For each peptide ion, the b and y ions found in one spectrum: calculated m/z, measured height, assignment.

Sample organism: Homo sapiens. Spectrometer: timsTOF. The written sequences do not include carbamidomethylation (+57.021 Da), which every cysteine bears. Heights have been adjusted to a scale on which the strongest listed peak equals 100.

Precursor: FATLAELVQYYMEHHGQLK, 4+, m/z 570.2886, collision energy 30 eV
320.160 : 38 = b3
433.245 : 23 = b4
445.277 : 32 = y4
490.243 : 81 = y8^2
504.282 : 19 = b5
571.774 : 78 = y9^2
582.336 : 100 = y5
633.324 : 70 = b6
653.306 : 41 = y10^2
717.335 : 61 = y11^2
719.395 : 48 = y6
746.408 : 49 = b7
848.437 : 58 = y7
979.478 : 31 = y8

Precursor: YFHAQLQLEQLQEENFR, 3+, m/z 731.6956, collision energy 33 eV
322.187 : 38 = y2
565.785 : 74 = b9^2
647.294 : 31 = b5
694.315 : 59 = y5
760.378 : 27 = b6
814.907 : 100 = b13^2
822.374 : 35 = y6
888.436 : 43 = b7
935.458 : 6 = y7
1063.517 : 25 = y8
1130.563 : 77 = b9

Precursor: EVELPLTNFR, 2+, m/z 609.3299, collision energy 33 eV
358.161 : 36 = b3
537.278 : 11 = y4
650.362 : 39 = y5
747.415 : 100 = y6
860.499 : 21 = y7
989.541 : 5 = y8

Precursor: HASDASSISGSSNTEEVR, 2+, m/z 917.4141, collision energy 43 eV
274.187 : 51 = y2
403.230 : 70 = y3
482.199 : 90 = b5
532.273 : 49 = y4
569.231 : 89 = b6
656.263 : 100 = b7
747.363 : 70 = y6
769.348 : 98 = b8
856.380 : 54 = b9
921.427 : 77 = y8
978.449 : 55 = y9
1065.481 : 46 = y10
1178.565 : 8 = y11
1265.597 : 8 = y12
1423.666 : 68 = y14
1625.725 : 23 = y16

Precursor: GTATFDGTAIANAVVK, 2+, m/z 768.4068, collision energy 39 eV
331.161 : 72 = b4
416.287 : 65 = y4
478.230 : 48 = b5
530.330 : 87 = y5
593.257 : 46 = b6
601.367 : 81 = y6
650.278 : 72 = b7
714.451 : 72 = y7
751.326 : 44 = b8
785.488 : 72 = y8
886.536 : 35 = y9
943.557 : 36 = y10
1058.584 : 100 = y11
1120.527 : 31 = b12
1205.652 : 60 = y12
1306.700 : 27 = y13

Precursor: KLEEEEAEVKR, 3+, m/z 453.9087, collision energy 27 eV
303.214 : 100 = y2
402.282 : 92 = y3
500.271 : 85 = b4
531.325 : 75 = y4
602.362 : 67 = y5
616.312 : 25 = y10^2
629.314 : 84 = b5
731.405 : 73 = y6
758.357 : 84 = b6
829.394 : 35 = b7
860.447 : 86 = y7
958.436 : 30 = b8
989.490 : 25 = y8

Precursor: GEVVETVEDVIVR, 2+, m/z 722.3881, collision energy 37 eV
187.071 : 100 = b2
274.187 : 18 = y2
286.140 : 78 = b3
385.208 : 71 = b4
387.271 : 31 = y3
486.340 : 13 = y4
514.251 : 34 = b5
601.367 : 34 = y5
714.367 : 57 = b7
730.409 : 50 = y6
829.478 : 27 = y7
930.525 : 78 = y8
958.436 : 19 = b9
1059.568 : 34 = y9
1158.636 : 11 = y10
1257.705 : 26 = y11

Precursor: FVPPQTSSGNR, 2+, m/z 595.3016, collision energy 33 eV
247.144 : 52 = b2
433.215 : 65 = y4
520.247 : 95 = y5
621.295 : 69 = y6
670.356 : 57 = b6
749.354 : 43 = y7
846.406 : 91 = y8
901.441 : 45 = b9
943.459 : 100 = y9

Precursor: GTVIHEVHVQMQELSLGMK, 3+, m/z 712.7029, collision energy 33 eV
437.233 : 81 = b8^2
486.767 : 100 = b9^2
508.288 : 40 = b5
616.316 : 93 = b11^2
736.399 : 66 = b7
777.417 : 23 = y7
801.409 : 79 = b14^2
814.910 : 63 = y14^2
905.476 : 41 = y8
1036.517 : 29 = y9
1263.644 : 57 = y11